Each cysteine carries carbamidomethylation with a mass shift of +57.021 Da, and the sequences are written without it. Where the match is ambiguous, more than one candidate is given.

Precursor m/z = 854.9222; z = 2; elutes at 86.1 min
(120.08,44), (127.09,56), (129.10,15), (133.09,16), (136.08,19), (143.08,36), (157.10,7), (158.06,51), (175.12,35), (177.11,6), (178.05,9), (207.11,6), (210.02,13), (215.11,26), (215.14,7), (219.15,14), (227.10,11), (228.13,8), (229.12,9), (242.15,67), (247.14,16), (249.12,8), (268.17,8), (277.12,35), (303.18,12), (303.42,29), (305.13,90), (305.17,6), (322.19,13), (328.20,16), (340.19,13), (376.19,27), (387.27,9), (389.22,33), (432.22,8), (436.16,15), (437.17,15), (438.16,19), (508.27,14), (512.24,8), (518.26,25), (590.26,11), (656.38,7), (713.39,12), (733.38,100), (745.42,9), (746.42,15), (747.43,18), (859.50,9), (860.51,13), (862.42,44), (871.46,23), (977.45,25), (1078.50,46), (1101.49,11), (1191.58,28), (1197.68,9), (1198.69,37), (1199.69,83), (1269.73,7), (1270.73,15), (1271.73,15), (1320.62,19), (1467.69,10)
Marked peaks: 120.08 -> immonium F | 143.08 -> b1 | 175.12 -> y1 | 242.15 -> b2 | 322.19 -> y2 | 376.19 -> internal VFE | 389.22 -> b3 | 508.27 -> y3 | 518.26 -> b4 | 733.38 -> y6 | 862.42 -> y7 | 977.45 -> y8 | 1078.50 -> y9 | 1191.58 -> y10 | 1320.62 -> y11 | 1467.69 -> y12
Best candidate: [Carbamyl]-VVFELTDEPGAWFR, fairly confident, 90%
Modifications: carbamylation on the N-terminus
Formula: C80H113N19O23
Calculated monoisotopic mass: 1707.8257 Da
Precursor mass error: +2.4 ppm
Intensity explained: 39%
Cleavages seen: 11 of 13
Taxon: Candidatus Nitrospira

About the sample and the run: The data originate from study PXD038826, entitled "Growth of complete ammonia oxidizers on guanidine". In terms of species, the sample is from Candidatus Nitrospira inopinata. Protease used: trypsin. The instrument was Q Exactive HF, and the fragmentation method was HCD.